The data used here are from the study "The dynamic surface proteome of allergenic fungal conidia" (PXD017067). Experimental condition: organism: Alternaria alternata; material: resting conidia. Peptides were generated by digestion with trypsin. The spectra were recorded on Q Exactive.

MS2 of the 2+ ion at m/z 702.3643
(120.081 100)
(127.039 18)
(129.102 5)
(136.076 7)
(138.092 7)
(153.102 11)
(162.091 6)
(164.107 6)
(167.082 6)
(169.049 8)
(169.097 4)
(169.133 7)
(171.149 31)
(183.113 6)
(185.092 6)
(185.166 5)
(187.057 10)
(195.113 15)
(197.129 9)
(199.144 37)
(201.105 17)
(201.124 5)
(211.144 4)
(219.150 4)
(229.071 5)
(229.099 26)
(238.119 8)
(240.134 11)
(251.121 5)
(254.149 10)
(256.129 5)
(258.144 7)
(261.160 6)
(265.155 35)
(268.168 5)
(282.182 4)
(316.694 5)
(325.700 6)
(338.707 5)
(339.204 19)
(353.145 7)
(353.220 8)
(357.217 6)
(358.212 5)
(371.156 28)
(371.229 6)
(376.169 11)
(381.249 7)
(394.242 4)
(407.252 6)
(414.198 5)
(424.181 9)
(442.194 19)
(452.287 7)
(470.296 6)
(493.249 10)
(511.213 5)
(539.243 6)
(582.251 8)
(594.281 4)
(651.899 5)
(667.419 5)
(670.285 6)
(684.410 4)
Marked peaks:
imm F: 120.081
a2: 171.149
b2: 199.144
internal SAP-H2O: 238.119
internal SAP: 256.129
y2: 265.155
internal PSAD: 371.156
internal VISA: 371.229
internal PMF: 376.169
b4-H2O: 381.249
internal PSADA: 442.194
b5-H2O: 452.287
b5: 470.296
y4: 493.249
internal PSADAP: 539.243
Likeliest peptide: VVISAPSADAPMFV - 70%